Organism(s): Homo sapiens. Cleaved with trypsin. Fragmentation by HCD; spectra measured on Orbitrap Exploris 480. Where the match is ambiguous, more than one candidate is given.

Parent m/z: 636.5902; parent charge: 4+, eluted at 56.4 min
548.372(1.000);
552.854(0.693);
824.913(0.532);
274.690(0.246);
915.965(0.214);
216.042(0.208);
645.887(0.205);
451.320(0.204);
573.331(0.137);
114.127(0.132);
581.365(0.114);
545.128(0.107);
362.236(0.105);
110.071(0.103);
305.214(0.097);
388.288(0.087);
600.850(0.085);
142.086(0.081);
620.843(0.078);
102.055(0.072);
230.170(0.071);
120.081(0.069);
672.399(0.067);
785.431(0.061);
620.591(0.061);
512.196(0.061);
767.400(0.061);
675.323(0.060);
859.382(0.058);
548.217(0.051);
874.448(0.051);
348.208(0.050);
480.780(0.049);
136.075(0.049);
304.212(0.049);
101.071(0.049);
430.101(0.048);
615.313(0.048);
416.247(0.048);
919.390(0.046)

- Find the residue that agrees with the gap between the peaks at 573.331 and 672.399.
  It works out to 99.068, which fits valine (V) (residue mass 99.068).

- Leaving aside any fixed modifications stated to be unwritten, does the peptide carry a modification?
  Yes, this peptide has a TMTpro tag on the N-terminus, a TMTpro tag on K5, phosphorylation on Y8, oxidation on M12 and a TMTpro tag on K14.

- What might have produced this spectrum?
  {"(+304.21)-GPNVK(+304.21)GEY(+79.97)DVTM(+15.99)PK(+304.21)": "near certain, 99%"}

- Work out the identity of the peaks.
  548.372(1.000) y2;
552.854(0.693) b5^2+;
824.913(0.532) b9^2+;
274.690(0.246) y2^2+;
915.965(0.214) b11-H2O^2+;
216.042(0.208) imm Y(ph);
645.887(0.205) b7^2+;
451.320(0.204) y1;
573.331(0.137) b3;
114.127(0.132) ?;
581.365(0.114) b6^2+;
545.128(0.107) internal GEY(+79.97)D;
362.236(0.105) b1;
110.071(0.103) ?;
305.214(0.097) tag ion;
388.288(0.087) ?;
600.850(0.085) ?;
142.086(0.081) ?;
620.843(0.078) prec-CH4SO^4+ iso1;
102.055(0.072) imm E;
230.170(0.071) ?;
120.081(0.069) ?;
672.399(0.067) b4;
785.431(0.061) ?;
620.591(0.061) prec-CH4SO^4+;
512.196(0.061) ?;
767.400(0.061) b8^2+;
675.323(0.060) ?;
859.382(0.058) ?;
548.217(0.051) ?;
874.448(0.051) b10^2+;
348.208(0.050) y3^2+;
480.780(0.049) ?;
136.075(0.049) imm Y;
304.212(0.049) ?;
101.071(0.049) ?;
430.101(0.048) internal GEY(+79.97);
615.313(0.048) ?;
416.247(0.048) ?;
919.390(0.046) ?

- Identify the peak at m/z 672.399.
  The identity of the m/z 672.399 peak is b4: the first 4 residues (GPNV), charge 1+.